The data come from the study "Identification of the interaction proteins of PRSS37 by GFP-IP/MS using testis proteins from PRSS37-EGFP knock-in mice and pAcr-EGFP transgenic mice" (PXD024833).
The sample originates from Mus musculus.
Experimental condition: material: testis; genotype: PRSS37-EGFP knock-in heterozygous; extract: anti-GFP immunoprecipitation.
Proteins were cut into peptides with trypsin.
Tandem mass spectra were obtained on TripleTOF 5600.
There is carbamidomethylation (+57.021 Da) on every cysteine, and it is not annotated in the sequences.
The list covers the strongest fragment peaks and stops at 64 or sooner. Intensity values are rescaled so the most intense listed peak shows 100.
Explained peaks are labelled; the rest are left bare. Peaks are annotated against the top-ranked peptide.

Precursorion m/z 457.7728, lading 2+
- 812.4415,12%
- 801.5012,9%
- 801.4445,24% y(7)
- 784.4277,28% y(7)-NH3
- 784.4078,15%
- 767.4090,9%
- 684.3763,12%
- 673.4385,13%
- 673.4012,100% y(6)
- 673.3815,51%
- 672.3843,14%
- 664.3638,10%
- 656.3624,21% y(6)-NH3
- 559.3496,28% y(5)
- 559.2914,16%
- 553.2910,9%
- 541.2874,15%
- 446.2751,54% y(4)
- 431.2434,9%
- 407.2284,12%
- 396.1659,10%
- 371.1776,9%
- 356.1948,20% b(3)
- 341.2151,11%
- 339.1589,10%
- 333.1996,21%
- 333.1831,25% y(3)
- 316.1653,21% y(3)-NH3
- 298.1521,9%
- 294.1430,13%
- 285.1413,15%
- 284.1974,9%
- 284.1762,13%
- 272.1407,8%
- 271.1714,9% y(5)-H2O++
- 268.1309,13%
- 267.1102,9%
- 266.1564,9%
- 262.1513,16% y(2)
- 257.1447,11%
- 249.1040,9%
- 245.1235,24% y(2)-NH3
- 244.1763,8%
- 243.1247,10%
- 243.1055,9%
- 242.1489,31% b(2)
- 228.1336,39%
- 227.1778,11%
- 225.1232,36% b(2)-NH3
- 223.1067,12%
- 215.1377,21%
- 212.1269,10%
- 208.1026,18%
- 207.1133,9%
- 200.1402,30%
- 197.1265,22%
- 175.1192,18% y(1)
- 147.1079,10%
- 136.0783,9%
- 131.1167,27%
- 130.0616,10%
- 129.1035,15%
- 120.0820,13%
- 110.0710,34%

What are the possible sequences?
LQNIIASR (prob. 99%)

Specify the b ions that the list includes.
b2 and b3.